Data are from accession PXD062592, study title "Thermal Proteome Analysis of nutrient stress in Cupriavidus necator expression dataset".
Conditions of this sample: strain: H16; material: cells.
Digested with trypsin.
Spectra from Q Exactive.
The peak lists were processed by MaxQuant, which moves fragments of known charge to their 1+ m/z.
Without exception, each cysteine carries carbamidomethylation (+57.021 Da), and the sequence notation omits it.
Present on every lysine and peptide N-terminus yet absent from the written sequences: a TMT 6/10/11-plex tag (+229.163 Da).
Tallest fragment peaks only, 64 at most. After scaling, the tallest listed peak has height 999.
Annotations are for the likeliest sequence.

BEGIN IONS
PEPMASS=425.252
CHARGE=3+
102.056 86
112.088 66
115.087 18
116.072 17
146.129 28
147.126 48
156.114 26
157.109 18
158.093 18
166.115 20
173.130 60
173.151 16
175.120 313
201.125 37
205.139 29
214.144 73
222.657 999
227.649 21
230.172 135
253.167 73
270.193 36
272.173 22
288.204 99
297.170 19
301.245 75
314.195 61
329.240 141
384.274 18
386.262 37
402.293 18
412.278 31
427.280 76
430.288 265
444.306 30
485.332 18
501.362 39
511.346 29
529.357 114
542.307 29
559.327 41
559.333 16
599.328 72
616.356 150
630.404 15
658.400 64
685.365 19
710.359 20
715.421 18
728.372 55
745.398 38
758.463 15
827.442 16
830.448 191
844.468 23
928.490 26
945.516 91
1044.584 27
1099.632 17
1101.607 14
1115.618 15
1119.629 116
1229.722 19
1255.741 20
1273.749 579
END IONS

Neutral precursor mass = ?
With 1.00728 as the proton mass, (m/z − 1.00728) × 3 = 1272.734 Da.

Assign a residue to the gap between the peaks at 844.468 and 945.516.
The spacing of 101.048 matches threonine (T), whose residue mass is 101.048.

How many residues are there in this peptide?
9 residues.

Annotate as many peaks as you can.
175.12: y1, 166.12: y2++, 444.31: y3, 222.66: y3++, 559.33: y4, 616.36: y5, 745.40: y6, 844.47: y7, 945.52: y8, 329.24: b1, 430.29: b2, 529.36: b3, 658.40: b4, 715.42: b5, 830.45: b6, 1099.63: b8, 157.11: y1-H2O, 158.09: y1-NH3, 314.20: y2-NH3, 427.28: y3-NH3, 214.14: y3-NH3++, 542.31: y4-NH3, 599.33: y5-NH3, 728.37: y6-NH3, 827.44: y7-NH3, 928.49: y8-NH3, 412.28: b2-H2O, 511.35: b3-H2O, 301.25: a1, 402.29: a2, 501.36: a3, 630.40: a4, 1273.75: prec, 173.13: TV-CO internal, 201.13: TV internal, 270.19: LR internal, 102.06: imm. E, 112.09: imm. R-NH3, 230.17: cleaved tag

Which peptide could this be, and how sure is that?
VTVEGDLRR [0.99]